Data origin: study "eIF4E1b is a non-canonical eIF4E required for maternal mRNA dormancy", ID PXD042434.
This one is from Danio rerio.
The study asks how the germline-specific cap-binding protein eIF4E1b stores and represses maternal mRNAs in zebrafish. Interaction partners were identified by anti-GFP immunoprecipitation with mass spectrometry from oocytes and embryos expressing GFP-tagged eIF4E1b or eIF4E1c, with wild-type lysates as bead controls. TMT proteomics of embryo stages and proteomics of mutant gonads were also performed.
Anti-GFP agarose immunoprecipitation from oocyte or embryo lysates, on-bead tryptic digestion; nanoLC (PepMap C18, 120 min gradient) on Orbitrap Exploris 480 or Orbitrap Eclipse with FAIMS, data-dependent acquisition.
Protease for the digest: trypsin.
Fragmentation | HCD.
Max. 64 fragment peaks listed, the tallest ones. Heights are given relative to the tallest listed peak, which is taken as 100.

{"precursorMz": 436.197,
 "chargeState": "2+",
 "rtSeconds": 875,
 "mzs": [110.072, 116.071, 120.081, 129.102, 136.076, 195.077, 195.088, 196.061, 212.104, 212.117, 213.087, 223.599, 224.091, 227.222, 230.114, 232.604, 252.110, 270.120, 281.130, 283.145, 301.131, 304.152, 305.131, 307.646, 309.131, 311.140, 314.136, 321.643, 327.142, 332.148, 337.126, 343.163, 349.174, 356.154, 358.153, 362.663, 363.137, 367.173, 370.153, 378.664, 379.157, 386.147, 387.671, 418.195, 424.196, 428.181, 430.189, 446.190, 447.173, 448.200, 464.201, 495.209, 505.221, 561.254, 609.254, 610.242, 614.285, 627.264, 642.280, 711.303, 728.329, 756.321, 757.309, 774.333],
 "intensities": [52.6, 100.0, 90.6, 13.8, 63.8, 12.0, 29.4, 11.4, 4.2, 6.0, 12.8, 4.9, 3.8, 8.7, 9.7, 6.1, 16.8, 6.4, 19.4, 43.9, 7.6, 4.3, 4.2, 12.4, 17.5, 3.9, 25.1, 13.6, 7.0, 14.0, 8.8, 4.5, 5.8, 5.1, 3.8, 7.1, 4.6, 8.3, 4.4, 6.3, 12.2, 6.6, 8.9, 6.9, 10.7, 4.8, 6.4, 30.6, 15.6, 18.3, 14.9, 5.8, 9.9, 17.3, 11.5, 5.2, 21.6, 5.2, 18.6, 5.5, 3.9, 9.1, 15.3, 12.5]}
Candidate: FYHGHNP
Confidence: 99%
Molecular formula: C41H50N12O10 | Theoretical neutral mass: 870.3773 Da | Intensity explained: 71% | Cleavages seen: 6 of 6 | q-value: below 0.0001 | From protein: NADH dehydrogenase [ubiquinone] 1 alpha subcomplex subunit 6 (ndufa6, Q8AW03) | Order taken from the database: none
Peak identities:
- y1, 116.071
- immonium F, 120.081
- immonium Y, 136.076
- immonium H, 110.072
- a2, 283.145
- int HGHN, 446.190
- int HG, 195.088
- a5, 614.285
- y5(2+), 281.130
- b5, 642.280
- b3, 448.200
- int GHN, 309.131
- y5, 561.254
- int HN, 252.110
- int HGH, 332.148
- b5(2+), 321.643
- y2-17, 213.087
- y4, 424.196
- b4, 505.221
- y2, 230.114
- b6, 756.321
- y3, 367.173
- int YH, 301.131
- y6(2+), 362.663
- b3-18, 430.189
- b6(2+), 378.664
- int YHGH, 495.209
- b6-17(2+), 370.153
- y2-18, 212.104
- a6, 728.329
- b2, 311.140
- int YHG, 358.153